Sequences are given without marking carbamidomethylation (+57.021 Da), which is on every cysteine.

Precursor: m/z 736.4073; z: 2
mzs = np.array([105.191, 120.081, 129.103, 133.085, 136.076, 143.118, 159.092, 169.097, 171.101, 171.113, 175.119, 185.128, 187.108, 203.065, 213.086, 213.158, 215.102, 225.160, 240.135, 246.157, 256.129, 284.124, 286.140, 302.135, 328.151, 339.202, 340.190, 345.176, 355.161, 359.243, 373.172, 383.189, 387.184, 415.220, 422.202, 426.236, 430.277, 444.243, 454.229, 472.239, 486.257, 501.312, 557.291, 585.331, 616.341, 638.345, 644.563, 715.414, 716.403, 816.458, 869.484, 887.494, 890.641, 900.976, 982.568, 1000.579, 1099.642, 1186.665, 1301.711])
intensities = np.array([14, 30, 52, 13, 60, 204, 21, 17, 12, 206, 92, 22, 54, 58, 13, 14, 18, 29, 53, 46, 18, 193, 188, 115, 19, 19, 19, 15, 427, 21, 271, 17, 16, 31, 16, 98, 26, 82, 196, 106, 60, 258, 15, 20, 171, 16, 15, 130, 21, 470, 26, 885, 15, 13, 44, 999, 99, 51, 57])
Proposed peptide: AVDSVIATVDAALAR [secure]
PTMs: none
Bonds covered: 13 of 14
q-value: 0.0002
From protein: Large ribosomal subunit protein mL60 (BJF96_g1696, A0A2J8D6B2)
Location: 37-51
Peak identities:
143.118	a2
169.097	int(SV-18)
171.113	b2
175.119	y1
185.128	int(IA)
187.108	int(SV)
203.065	int(DS)
213.158	int(VI)
215.102	int(VD)
246.157	y2
284.124	int(VDS-18)
286.140	b3
302.135	int(VDS)
345.176	a4
355.161	b4-18
359.243	y3
373.172	b4
415.220	int(DSVI)
430.277	y4
444.243	y9^2
454.229	b5-18
472.239	b5
501.312	y5
585.331	b6
616.341	y6
638.345	b7-18
715.414	y7
816.458	y8
869.484	y9-18
887.494	y9
982.568	y10-18
1000.579	y10
1099.642	y11
1186.665	y12
1301.711	y13

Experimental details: The sample was prepared from Verticillium dahliae JR2. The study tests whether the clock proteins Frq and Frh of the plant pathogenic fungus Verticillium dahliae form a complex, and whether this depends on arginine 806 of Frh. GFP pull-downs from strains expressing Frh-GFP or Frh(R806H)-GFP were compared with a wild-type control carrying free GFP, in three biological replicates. The proteins underwent trypsin digestion. Which instrument? Q Exactive HF. Processing: isotope clusters collapsed and converted to charge 1; other peaks left as measured.